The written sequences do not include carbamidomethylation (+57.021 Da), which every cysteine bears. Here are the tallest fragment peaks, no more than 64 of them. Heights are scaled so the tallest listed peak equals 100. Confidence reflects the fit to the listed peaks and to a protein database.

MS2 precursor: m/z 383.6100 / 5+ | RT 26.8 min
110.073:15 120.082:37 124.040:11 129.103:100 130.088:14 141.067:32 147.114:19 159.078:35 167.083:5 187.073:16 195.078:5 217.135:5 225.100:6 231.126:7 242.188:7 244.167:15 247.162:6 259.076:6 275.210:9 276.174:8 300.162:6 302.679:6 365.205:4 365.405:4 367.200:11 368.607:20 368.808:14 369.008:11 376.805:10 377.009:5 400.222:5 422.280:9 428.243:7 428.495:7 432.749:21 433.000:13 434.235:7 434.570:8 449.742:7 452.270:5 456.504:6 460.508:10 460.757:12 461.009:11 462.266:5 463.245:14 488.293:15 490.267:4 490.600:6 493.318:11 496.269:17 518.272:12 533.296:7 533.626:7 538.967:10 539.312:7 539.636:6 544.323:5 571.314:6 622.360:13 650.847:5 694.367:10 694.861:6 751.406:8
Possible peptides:
1. GELKVSHKHFEEAFKK, 0.90
Modifications: none | Molecular formula: C88H136N24O24 | Precursor mass error: -1.2 ppm | Intensity explained: 54% | Cleavages seen: 12 of 15 | Protein's organism: Homo sapiens | Neutral mass: 1913.014 Da | Order taken from the database: G1-E2, H7-K8, F10-E11
Assignments:
110.073	imm H
120.082	imm F
129.103	y1-H2O
130.088	y1-NH3
147.114	y1
159.078	a2
187.073	b2
225.100	internal-SH
242.188	internal-LK
247.162	y4++
275.210	y2
276.174	internal-FK
300.162	y7+++
302.679	y5-H2O++
422.280	y3
434.235	y10+++
434.570	y10+++ isotope
449.742	y7++
463.245	y11+++
493.318	y4
496.269	y12+++
518.272	y8++
538.967	y13+++
622.360	y5
650.847	y10++
694.367	y11++

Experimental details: Sampled organism(s): Homo sapiens. For digestion, trypsin was used. Note that fragmentation was by HCD.